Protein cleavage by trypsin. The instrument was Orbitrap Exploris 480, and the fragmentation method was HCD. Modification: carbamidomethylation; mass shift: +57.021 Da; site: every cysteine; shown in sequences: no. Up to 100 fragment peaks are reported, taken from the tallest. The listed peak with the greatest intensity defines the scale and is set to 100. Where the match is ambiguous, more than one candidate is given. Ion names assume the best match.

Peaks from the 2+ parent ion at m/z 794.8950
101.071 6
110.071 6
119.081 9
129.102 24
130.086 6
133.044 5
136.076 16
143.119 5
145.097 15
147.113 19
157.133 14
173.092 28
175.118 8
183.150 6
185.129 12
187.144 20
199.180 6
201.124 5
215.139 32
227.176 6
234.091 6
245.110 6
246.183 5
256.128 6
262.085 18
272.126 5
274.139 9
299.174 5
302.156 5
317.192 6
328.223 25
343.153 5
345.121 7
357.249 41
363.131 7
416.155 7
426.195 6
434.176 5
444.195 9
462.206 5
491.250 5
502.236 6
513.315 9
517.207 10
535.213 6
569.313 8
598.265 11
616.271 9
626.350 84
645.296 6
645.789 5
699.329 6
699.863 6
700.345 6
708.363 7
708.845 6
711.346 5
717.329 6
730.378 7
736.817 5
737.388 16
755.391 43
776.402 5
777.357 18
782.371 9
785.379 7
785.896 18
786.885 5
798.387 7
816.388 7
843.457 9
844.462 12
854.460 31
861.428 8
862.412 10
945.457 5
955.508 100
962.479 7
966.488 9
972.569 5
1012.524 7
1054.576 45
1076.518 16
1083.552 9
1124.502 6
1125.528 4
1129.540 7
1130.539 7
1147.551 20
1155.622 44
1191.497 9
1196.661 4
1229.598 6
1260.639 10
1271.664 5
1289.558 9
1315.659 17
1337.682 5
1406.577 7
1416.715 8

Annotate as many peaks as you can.
| m/z | ion |
|---|---|
| 147.113 | y1 +K |
| 357.249 | y3 +PL |
| 626.350 | y6 +PGD |
| 755.391 | y7 +E |
| 854.460 | y8 +V |
| 955.508 | y9 +T |
| 1054.576 | y10 +V |
| 1155.622 | y11 +T |
| 1315.659 | y12 +C |
| 173.092 | b2 +TA |
| 274.139 | b3 +T |
| 535.213 | b5 +CT |
| 129.102 | y1-H2O |
| 130.086 | y1-NH3 |
| 737.388 | y7-H2O |
| 569.313 | y11-H2O++ |
| 700.345 | y13-NH3++ |
| 256.128 | b3-H2O |
| 416.155 | b4-H2O |
| 517.207 | b5-H2O |
| 616.271 | b6-H2O |
| 717.329 | b7-H2O |
| 816.388 | b8-H2O |
| 145.097 | a2 |
| 785.896 | prec-H2O++ |
| 201.124 | TV internal |
| 234.091 | TC-CO internal |
| 262.085 | TC internal |
| 345.121 | TCT-H2O internal |
| 363.131 | TCT internal |
| 133.044 | immonium C(cam) |

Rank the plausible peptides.
TATCTVTVEPGDPLK (high)